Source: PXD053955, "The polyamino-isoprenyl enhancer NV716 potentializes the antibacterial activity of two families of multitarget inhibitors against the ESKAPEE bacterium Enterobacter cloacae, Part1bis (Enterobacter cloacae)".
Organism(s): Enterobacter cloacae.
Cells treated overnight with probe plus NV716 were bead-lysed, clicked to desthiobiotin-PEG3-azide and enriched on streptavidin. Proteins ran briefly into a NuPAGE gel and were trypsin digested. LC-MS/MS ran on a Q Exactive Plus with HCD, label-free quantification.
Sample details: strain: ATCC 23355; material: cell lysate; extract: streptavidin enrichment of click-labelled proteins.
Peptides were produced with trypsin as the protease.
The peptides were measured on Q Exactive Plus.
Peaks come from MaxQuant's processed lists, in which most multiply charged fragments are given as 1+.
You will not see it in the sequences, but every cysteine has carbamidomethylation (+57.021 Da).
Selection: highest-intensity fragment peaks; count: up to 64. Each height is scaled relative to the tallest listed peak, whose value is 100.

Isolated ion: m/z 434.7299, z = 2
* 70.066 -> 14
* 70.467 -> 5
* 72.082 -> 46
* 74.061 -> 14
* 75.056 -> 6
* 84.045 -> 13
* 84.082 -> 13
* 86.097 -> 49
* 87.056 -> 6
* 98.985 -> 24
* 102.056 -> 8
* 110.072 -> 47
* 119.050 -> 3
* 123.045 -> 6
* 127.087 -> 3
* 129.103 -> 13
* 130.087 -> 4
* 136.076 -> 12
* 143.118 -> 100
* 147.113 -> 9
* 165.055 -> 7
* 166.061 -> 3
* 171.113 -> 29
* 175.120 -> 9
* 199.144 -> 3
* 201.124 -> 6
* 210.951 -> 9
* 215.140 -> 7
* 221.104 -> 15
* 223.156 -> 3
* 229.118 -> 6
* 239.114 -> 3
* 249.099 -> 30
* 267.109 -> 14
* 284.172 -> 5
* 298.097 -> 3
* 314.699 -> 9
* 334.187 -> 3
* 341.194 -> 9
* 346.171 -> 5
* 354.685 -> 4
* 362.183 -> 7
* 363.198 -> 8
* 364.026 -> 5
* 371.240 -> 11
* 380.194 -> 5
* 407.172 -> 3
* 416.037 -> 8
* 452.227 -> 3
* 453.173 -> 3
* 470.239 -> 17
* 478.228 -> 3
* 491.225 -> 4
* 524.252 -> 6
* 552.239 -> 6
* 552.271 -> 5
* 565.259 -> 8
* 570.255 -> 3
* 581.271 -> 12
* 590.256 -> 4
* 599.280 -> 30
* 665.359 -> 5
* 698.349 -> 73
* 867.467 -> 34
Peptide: GIVEEGHK [99%]
Monoisotopic mass: 867.4450 Da | Precursor error: +0.2 ppm | Cleavages seen: 6 of 7 | Residues the ladder does not order: G1-I2
Ion assignments: 72.082 immonium V | 84.045 immonium E-H2O | 84.082 immonium K-NH3 | 86.097 immonium L/I | 102.056 immonium E | 110.072 immonium H | 129.103 y1-H2O | 130.087 y1-NH3 | 143.118 a2 | 147.113 y1 | 171.113 b2 | 201.124 int VE-CO | 229.118 int VE | 284.172 y2 | 341.194 y3 | 452.227 y4-H2O | 453.173 int EEGH | 470.239 y4 | 581.271 y5-H2O | 599.280 y5 | 698.349 y6